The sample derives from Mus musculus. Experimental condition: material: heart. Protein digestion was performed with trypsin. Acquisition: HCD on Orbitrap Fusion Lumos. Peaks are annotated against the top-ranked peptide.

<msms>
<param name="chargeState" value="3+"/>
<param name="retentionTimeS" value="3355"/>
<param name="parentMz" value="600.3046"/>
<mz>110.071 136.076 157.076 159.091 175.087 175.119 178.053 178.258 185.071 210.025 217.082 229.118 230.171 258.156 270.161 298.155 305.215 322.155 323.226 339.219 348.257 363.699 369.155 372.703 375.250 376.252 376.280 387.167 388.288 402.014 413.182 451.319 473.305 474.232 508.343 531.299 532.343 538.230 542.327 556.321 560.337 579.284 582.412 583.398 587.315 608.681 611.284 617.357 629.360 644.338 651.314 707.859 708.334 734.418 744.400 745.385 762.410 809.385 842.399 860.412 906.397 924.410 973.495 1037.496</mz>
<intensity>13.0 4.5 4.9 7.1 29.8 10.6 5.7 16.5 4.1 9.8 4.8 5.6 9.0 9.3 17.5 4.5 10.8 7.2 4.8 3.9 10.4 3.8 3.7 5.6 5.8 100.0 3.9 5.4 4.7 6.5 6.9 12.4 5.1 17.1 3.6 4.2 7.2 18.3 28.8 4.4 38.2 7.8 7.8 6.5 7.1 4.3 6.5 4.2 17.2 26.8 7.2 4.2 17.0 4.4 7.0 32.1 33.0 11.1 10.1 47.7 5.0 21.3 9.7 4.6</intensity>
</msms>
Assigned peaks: Imm-W at 159.091, y1 at 175.119, internal DT at 217.082, internal ID at 229.118, y2-CH4SO at 258.156, whole tag at 305.215, y2 at 322.155, a1 at 348.257, internal PSW[Oxidation]-H2O at 369.155, b1 at 376.252, internal PSW[Oxidation] at 387.167, b2 at 473.305, y4-CH4SO at 474.232, a3 at 532.343, y4 at 538.230, b3-H2O at 542.327, b3 at 560.337, y5-CH4SO at 587.315, y10-H2O^2 at 611.284, y6-CH4SO at 644.338, y5 at 651.314, y6 at 708.334, a4 at 734.418, b4-H2O at 744.400, y7-CH4SO at 745.385, b4 at 762.410, y7 at 809.385, y8-CH4SO at 860.412, y8-H2O at 906.397, y8 at 924.410, y9-CH4SO at 973.495, y9 at 1037.496
Ranking:
1. [TMTpro]-APSW[Oxidation]IDTGLSEM[Oxidation]R, very likely
Elemental formula: C71[13C]7H124N18[15N]2O26S | Theoretical neutral mass: 1797.8892 Da | Precursor mass error: +1.5 ppm | Cleavages seen: 11 of 12 | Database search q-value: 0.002 | Protein: Alpha-crystallin B chain (Cryab, P23927) | Residues: 57-69 | Precursor neutral mass: 1797.892 Da